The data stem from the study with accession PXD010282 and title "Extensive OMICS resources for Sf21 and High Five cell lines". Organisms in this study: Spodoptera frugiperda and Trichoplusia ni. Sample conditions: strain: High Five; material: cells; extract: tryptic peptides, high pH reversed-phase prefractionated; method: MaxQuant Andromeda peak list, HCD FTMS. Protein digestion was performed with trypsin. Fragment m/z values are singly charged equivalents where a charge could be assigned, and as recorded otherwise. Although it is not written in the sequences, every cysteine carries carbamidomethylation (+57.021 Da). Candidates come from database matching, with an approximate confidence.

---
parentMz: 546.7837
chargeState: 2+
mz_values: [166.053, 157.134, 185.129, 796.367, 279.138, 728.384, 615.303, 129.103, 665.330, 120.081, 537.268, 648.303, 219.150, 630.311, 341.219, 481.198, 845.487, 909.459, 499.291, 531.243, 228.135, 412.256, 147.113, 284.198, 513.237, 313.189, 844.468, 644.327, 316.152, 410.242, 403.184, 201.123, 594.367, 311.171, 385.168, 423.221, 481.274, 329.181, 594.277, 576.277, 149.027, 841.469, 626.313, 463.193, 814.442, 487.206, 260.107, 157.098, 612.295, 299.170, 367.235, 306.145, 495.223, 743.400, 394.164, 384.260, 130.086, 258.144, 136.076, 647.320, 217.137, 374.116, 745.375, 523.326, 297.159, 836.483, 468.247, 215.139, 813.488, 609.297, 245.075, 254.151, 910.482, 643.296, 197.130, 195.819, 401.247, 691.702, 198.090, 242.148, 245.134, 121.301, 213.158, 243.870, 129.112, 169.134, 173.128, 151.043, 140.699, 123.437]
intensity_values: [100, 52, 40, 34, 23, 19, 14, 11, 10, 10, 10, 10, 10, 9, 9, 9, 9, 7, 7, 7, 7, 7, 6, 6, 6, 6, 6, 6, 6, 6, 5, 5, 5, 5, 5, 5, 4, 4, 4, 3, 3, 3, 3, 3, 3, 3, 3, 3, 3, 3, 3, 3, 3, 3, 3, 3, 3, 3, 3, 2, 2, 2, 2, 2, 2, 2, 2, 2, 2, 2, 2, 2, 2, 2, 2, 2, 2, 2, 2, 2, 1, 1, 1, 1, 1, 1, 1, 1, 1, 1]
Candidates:
#1 AIVGASLSDIM[Oxidation] (prob. 99%)
Formula: C46H81N11O17S
Calculated monoisotopic mass: 1091.5533 Da
Bonds covered: 9 of 10
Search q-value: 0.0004
Neutral mass: 1091.553 Da
Order not shown by the fragments: A1-I2
Interpreted peaks: 166.053 (y1) | 279.138 (y2) | 394.164 (y3) | 481.198 (y4) | 594.277 (y5) | 185.129 (b2) | 284.198 (b3) | 341.219 (b4) | 412.256 (b5) | 499.291 (b6) | 814.442 (b9) | 215.139 (y2-CH4SO) | 463.193 (y4-H2O) | 576.277 (y5-H2O) | 745.375 (y8-CH4SO) | 481.274 (b6-H2O) | 594.367 (b7-H2O) | 157.134 (a2) | 384.260 (a5) | 129.103 (int. VG-CO) | 157.098 (int. VG) | 173.128 (int. SL-CO) | 201.123 (int. SL) | 213.158 (int. IV) | 228.135 (int. VGA) | 316.152 (int. LSD) | 329.181 (int. GASL) | 403.184 (int. SLSD)